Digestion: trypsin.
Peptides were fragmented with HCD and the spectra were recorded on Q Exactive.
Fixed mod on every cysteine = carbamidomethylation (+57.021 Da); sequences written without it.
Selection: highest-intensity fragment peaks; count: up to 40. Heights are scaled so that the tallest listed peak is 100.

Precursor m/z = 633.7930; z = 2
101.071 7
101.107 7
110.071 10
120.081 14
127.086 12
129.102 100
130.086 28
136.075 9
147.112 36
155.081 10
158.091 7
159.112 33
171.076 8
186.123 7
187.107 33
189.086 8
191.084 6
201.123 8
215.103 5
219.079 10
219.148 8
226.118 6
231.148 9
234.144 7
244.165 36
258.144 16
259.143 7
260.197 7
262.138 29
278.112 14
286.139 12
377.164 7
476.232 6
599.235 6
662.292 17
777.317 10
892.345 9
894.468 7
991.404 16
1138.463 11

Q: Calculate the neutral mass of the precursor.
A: Mass (neutral) 1265.571 Da, computed as (m/z − 1.00728) × 2.

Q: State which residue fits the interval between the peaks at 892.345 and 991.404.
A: The step is 99.059; valine (V) has residue mass 99.068 and matches it.

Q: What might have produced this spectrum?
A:
* KFVDDGEVDDK: secure

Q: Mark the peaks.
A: 101.107 a1+, 120.081 imm. F, 129.102 y1-H2O+, 130.086 y1-NH3+, 147.112 y1+, 259.143 b2-NH3+, 262.138 y2+, 286.139 int(GEV), 377.164 y3+, 476.232 y4+, 662.292 y6+, 777.317 y7+, 892.345 y8+, 991.404 y9+

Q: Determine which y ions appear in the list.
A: y1, y2, y3, y4, y6, y7, y8 and y9.

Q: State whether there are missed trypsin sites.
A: The number of missed sites is 1: after K1.